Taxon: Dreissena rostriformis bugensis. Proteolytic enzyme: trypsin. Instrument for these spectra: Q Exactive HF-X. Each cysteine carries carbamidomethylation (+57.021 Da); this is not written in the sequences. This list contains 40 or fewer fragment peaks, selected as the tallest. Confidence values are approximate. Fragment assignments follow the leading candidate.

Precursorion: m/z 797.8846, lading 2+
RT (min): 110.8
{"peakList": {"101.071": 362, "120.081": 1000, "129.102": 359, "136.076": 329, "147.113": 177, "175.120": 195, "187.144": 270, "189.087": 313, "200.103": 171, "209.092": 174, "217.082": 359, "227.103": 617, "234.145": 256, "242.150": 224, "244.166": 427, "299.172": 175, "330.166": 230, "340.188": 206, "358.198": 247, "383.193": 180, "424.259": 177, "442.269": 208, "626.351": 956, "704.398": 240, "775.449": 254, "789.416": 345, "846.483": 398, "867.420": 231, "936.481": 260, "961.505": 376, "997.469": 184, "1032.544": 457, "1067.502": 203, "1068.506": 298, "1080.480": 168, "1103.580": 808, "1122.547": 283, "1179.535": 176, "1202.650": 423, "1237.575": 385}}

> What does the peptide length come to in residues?
It has 14 residues.

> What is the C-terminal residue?
Lysine (K).

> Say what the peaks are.
147.113 y1, 244.166 y2, 442.269 y4, 626.351 y6, 789.416 y7, 936.481 y8, 1122.547 y10, 1237.575 y11, 358.198 b3, 129.102 y1-H2O, 424.259 y4-H2O, 227.103 b2-H2O, 340.188 b3-H2O, 330.166 int. TID, 383.193 int. PSPT, 120.081 Imm-F, 136.076 Imm-Y

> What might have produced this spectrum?
[+42.0106]-TTIDGEFYPSPTPK
Confidence: almost certain, 99%

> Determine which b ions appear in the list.
b3.